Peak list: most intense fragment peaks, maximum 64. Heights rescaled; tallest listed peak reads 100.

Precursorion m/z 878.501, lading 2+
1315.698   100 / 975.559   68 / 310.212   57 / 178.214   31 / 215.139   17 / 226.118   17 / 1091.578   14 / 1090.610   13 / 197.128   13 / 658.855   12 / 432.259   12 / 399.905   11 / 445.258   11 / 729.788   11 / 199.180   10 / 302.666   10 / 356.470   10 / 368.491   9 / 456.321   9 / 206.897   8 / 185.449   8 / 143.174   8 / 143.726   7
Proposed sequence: ITIIPQDPVLFSGSLR
Confidence in the match: probable, 90%
Modified residues: none
Elemental formula: C81H134N20O23
Theoretical neutral mass: 1754.9931 Da
Bonds covered: 5 of 15
Assignments: 432.259 [y4] | 975.559 [y9] | 1090.610 [y10] | 1315.698 [y12] | 215.139 [b2] | 197.128 [b2-H2O] | 310.212 [b3-H2O] | 226.118 [internal PQ]

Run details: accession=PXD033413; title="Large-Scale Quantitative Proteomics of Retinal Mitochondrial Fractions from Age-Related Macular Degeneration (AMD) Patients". Sample organism: Homo sapiens. The sample: material: retinal pigment epithelium, organelle-enriched fraction; clinical group: no AMD (Minnesota Grading System stage 1). The proteins underwent trypsin digestion. Instrument | Orbitrap Fusion Lumos.